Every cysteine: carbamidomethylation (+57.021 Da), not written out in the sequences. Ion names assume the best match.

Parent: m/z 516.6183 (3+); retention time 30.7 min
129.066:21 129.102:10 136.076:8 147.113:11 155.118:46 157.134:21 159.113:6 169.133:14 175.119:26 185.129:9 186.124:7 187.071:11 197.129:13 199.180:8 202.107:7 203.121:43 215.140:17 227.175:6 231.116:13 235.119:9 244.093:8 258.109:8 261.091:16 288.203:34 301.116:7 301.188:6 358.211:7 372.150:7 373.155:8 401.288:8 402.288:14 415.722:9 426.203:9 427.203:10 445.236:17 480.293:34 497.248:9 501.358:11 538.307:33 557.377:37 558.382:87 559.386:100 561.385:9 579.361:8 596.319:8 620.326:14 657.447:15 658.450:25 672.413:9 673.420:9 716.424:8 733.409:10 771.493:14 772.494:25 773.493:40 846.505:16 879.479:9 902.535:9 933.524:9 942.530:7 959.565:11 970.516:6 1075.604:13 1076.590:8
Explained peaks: 129.102 is y1-H2O; 136.076 is imm. Y; 147.113 is y1; 203.121 is a2; 231.116 is b2; 480.293 is y4; 538.307 is y9++; 579.361 is y5; 716.424 is y6; 879.479 is y7; 1075.604 is y9
Best hit: VMELPVYHVPHVK
Reliability: 95%
Mods: none | Formula: C73H114N18O17S | Theoretical neutral mass: 1546.8330 Da | Error: +0.0 ppm | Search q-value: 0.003 | Neutral mass: 1546.833 Da | Peptide ends: one end was not made by the enzyme | Stretches of unproven order: V1-M2, E3-L4, P5-V6, P10-V12

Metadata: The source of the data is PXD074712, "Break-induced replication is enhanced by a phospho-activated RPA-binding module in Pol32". The study covers Escherichia coli and Saccharomyces cerevisiae. Recorded for this sample: material: recombinant Trx-Pol32 RBM (aa 248-264) fusion protein expressed in E. coli; treatment: in vitro kinase reaction with TAP-tagged Cdc7. The enzyme used for digestion was trypsin. MS/MS on Orbitrap Exploris 480, fragmentation by HCD.